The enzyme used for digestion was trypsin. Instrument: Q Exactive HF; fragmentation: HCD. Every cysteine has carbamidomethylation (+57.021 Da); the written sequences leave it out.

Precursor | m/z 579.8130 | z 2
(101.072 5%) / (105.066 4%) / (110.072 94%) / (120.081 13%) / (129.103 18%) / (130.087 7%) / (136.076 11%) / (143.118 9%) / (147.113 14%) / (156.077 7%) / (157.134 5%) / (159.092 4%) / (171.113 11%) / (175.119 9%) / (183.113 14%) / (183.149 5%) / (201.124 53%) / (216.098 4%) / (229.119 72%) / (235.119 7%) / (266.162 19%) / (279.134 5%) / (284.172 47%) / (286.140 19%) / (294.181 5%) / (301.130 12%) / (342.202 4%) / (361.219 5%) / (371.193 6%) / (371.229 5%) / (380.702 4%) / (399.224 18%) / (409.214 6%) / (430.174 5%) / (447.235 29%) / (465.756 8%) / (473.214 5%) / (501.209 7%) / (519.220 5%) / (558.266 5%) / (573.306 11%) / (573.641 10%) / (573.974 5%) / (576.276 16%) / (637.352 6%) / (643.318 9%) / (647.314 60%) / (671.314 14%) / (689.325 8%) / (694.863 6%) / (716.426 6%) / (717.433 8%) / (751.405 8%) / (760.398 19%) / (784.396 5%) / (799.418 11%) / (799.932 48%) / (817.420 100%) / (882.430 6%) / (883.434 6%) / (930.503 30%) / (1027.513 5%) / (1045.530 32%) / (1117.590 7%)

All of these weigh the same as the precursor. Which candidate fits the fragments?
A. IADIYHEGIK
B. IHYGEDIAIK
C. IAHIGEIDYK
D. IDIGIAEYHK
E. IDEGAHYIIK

It's D: IDIGIAEYHK. b and y ions with a match: 2 for A, 2 for B, 2 for C, 15 for D and 5 for E.

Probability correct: 99%
Peak assignments:
110.072 imm(H)
129.103 y1-H2O
130.087 y1-NH3
136.076 imm(Y)
143.118 internal IG-CO
147.113 y1
171.113 internal IG
201.124 a2
229.119 b2
266.162 y2-H2O
284.172 y2
286.140 internal DIG
301.130 internal YH
342.202 b3
371.193 internal GIAE
371.229 a4
380.702 y6++
399.224 b4
409.214 y7++
430.174 internal EYH
447.235 y3
465.756 y8++
501.209 internal AEYH
558.266 y4-H2O
576.276 y4
647.314 y5
760.398 y6
817.420 y7
930.503 y8
1027.513 y9-H2O
1045.530 y9